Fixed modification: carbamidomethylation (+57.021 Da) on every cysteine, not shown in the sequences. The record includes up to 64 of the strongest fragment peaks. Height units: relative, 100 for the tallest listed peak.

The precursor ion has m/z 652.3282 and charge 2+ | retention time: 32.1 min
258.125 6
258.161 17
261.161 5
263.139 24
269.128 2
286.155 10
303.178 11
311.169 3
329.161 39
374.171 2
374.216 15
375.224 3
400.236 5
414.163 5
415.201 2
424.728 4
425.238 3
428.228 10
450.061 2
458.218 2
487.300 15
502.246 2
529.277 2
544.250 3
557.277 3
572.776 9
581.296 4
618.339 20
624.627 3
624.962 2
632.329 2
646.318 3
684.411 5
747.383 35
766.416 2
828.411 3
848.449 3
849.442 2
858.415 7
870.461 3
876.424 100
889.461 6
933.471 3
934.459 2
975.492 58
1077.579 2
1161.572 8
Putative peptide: AAWVEEMLAAGR
Estimated confidence: 99%
Formula: C57H90N16O17S | Monoisotopic mass: 1302.6391 Da | Error: +2.1 ppm | Share of listed intensity explained: 75% | Bond coverage: 8 of 11 | Species: Myxococcus xanthus | Observed mass: 1302.642 Da | Termini: one end was not made by the enzyme
Fragment matches:
258.125  int. AW
286.155  y3-17
303.178  y3
329.161  b3
374.216  y4
400.236  a4
415.201  int. WVE
428.228  b4
487.300  y5
529.277  a5
557.277  b5
572.776  y10-17^2
581.296  y10^2
618.339  y6
747.383  y7
858.415  y8-18
876.424  y8
975.492  y9
1161.572  y10

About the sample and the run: The sample was taken from Myxococcus xanthus DK 1622. The sample: strain: DK1622 background; material: cells. The proteins underwent trypsin digestion. Note that the data were acquired on Orbitrap Exploris 480 with HCD fragmentation.